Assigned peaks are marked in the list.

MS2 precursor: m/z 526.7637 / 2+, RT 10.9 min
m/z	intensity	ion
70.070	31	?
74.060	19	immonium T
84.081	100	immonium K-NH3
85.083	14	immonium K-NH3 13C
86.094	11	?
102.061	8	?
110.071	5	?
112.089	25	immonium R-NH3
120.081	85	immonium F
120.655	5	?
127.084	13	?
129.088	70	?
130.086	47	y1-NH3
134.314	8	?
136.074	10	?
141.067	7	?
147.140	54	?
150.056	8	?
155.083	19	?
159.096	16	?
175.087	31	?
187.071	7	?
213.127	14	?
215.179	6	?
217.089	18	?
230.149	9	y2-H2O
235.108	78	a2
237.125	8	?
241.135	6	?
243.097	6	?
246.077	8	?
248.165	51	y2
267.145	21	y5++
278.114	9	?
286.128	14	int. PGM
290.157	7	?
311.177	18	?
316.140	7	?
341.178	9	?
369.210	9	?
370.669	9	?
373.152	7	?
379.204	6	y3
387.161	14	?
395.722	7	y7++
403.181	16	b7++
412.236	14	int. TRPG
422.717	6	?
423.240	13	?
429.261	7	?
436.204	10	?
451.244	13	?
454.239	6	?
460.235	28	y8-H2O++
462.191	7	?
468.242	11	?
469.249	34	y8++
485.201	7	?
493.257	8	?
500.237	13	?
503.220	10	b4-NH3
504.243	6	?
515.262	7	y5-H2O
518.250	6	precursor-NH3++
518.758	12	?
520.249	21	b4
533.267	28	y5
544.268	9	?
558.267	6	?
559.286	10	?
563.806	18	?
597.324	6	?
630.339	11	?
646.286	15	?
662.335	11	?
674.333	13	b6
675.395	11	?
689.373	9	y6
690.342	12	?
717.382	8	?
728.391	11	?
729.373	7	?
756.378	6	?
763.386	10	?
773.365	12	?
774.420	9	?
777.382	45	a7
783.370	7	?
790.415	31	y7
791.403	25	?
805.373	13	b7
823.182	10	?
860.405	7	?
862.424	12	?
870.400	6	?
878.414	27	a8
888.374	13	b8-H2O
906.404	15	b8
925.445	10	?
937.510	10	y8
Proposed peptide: DFTRPGMTK
Posterior probability: 0.99
Mods: none
Chemical formula: C45H73N13O14S
Monoisotopic mass: 1051.5121 Da
Intensity explained: 50%
Peptide ends: one end was not made by the enzyme
Order taken from the database: P5-G6

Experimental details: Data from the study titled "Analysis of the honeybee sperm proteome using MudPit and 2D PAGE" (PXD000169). Biological source: Apis mellifera. Enzymatic digestion was performed using trypsin.